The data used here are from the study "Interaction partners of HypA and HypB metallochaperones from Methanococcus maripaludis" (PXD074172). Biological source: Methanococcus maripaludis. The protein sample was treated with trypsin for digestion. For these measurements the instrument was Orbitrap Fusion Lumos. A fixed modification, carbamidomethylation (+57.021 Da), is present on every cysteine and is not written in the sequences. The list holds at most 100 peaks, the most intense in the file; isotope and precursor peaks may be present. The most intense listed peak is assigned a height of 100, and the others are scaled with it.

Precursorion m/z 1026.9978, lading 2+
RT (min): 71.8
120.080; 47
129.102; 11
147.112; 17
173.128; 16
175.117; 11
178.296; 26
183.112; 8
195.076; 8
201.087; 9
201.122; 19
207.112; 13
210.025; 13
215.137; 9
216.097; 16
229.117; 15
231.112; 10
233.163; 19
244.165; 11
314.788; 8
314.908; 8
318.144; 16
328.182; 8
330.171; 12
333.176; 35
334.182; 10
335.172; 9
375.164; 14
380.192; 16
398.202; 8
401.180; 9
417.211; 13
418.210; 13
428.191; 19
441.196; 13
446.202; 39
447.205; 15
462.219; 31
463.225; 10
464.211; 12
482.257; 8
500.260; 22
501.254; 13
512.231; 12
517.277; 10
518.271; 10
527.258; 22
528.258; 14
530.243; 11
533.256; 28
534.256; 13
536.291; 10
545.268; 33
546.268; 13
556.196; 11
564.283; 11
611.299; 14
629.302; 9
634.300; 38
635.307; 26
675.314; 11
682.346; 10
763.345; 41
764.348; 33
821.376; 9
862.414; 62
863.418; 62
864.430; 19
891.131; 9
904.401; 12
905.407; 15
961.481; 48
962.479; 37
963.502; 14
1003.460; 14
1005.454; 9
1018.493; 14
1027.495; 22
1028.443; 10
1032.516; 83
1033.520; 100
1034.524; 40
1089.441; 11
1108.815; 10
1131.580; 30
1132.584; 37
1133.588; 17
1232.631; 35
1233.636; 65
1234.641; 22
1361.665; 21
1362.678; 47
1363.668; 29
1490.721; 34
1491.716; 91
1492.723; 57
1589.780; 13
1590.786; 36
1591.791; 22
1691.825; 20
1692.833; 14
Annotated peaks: 147.112: y1 | 333.176: y3 | 462.219: y4 | 533.256: y5 | 634.300: y6 | 763.345: y7 | 862.414: y8 | 961.481: y9 | 1032.516: y10 | 1131.580: y11 | 1232.631: y12 | 1361.665: y13 | 1490.721: y14 | 1589.780: y15 | 216.097: b3 | 464.211: b5 | 129.102: y1-H2O | 446.202: b5-H2O | 545.268: b6-H2O | 904.401: b9-H2O | 1003.460: b10-H2O | 1018.493: parent-NH3 2+ | 173.128: int. TV-CO | 183.112: int. TV-H2O | 201.087: int. AE | 201.122: int. TV | 229.117: int. VE | 120.080: imm. F | 334.182: y3 M+1 | 447.205: b5-H2O M+1 | 463.225: y4 M+1 | 534.256: y5 M+1 | 546.268: b6-H2O M+1 | 635.307: y6 M+1 | 764.348: y7 M+1 | 863.418: y8 M+1 | 962.479: y9 M+1 | 1033.520: y10 M+1 | 1034.524: y10 M+2 | 1132.584: y11 M+1 | 1133.588: y11 M+2
Top hit: AGSFTVEETVAVVETAEGEK, 99%
PTMs: none
Molecular formula: C88H141N21O35
Calculated mass: 2051.9899 Da
Mass error: -4.3 ppm
Matched intensity: 54%
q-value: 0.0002